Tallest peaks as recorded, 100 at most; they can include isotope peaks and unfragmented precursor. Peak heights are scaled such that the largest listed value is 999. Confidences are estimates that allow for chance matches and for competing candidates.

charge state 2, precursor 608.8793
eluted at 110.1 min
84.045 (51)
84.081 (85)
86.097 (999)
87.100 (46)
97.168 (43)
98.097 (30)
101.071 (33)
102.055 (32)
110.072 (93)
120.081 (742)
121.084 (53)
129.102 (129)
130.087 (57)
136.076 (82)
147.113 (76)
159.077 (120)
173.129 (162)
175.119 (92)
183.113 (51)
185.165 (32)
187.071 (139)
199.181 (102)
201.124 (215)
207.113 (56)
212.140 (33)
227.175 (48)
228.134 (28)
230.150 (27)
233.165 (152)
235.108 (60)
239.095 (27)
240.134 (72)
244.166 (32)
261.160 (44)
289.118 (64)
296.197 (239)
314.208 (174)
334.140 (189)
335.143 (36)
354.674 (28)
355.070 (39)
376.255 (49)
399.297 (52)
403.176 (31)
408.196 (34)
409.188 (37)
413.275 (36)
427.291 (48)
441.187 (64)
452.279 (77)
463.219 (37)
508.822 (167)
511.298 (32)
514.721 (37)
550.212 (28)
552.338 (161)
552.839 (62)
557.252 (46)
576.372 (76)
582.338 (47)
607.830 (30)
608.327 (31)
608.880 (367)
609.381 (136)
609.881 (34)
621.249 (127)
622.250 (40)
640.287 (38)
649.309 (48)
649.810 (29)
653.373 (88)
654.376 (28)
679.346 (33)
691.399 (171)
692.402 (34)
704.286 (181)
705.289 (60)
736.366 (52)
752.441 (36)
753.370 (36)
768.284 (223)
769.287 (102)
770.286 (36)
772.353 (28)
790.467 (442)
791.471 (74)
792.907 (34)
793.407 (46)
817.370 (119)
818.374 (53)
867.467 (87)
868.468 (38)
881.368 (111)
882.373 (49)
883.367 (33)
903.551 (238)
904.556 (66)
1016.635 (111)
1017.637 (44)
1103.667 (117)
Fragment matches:
147.113 → y1 +K
376.255 → y3 +TK
576.372 → y5 +TV
691.399 → y6 +D
790.467 → y7 +V
903.551 → y8 +I
452.279 → y8(2+)
1016.635 → y9 +L
508.822 → y9(2+)
1103.667 → y10 +S
552.338 → y10(2+)
201.124 → b2 +IS
314.208 → b3 +L
427.291 → b4 +I
129.102 → y1-H2O
130.087 → y1-NH3
183.113 → b2-H2O
296.197 → b3-H2O
173.129 → a2
399.297 → a4
608.880 → parent(2+)
199.181 → internal LI-CO
212.140 → internal TK-H2O
227.175 → internal LI
230.150 → internal TK
413.275 → internal SLIV
84.081 → immonium K-NH3
86.097 → immonium L/I
87.100 → immonium L/I iso1
552.839 → y10(2+) iso1
609.381 → parent(2+) iso1
609.881 → parent(2+) iso2
692.402 → y6 iso1
791.471 → y7 iso1
904.556 → y8 iso1
1017.637 → y9 iso1
ID: ISLIVDTVTKK (confidence 0.99)
Chemical formula: C55H101N13O17 | Calculated monoisotopic mass: 1215.7438 Da | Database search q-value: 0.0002 | Protein match: Short stop, isoform H (shot, A1Z9J3) | Residues: 3869-3879 | Neutral mass: 1215.744 Da
Probable co-eluting peptide: DAFIM[Oxidation]AM[Oxidation]C[Nethylmaleimide]R [z=2] - y1 175.119, b2 187.071, b3 334.140, y2 403.176, y3 550.212, y4 621.249, y5 768.284, y6 881.368

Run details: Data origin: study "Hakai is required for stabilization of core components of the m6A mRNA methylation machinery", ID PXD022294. Organism: Drosophila melanogaster. The sample: strain: S2R+; material: cells; genotype: control knockdown (lacZ dsRNA). The protein sample was treated with trypsin for digestion. Data were collected with HCD fragmentation on Q Exactive Plus.